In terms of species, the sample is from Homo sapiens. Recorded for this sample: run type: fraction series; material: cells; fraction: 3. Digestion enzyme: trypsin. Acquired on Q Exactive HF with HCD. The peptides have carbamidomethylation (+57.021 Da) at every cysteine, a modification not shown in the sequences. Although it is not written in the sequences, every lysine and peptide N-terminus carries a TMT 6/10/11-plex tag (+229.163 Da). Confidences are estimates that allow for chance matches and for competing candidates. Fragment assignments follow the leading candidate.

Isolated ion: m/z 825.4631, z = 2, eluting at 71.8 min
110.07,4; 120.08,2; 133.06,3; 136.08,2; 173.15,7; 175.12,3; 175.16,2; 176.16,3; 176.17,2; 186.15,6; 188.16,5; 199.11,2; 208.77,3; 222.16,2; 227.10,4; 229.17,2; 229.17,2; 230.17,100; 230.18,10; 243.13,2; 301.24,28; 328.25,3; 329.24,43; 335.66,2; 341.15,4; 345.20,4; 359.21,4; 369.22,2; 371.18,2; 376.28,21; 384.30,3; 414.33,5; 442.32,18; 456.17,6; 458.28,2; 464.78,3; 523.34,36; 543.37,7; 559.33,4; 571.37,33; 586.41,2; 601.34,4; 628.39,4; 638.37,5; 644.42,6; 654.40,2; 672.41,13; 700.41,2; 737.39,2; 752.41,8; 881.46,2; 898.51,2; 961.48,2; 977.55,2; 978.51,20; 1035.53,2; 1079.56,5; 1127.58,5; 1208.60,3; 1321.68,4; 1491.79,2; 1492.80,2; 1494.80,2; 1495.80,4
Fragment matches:
  120.08 immonium F
  199.11 TP internal
  227.10 PE internal
  230.17 cleaved tag
  243.13 IE internal
  301.24 a1
  329.24 b1
  341.15 PEN internal
  376.28 y1
  414.33 a2
  442.32 b2
  456.17 PEND internal
  523.34 y2
  543.37 a3
  571.37 b3
  638.37 y3
  644.42 a4
  654.40 b4-18
  672.41 b4
  752.41 y4
  881.46 y5
  898.51 b6
  961.48 y6-17
  978.51 y6
  1079.56 y7
  1127.58 b8
  1208.60 y8
  1321.68 y9
Putative peptide: VIETPENDFK 99%
Mods: only the fixed ones; Chemical formula: C69[13C]8H122N14[15N]2O23; Calculated monoisotopic mass: 1648.9078 Da; Error: +2.3 ppm; Bond coverage: 9 of 9; Residues the ladder does not order: none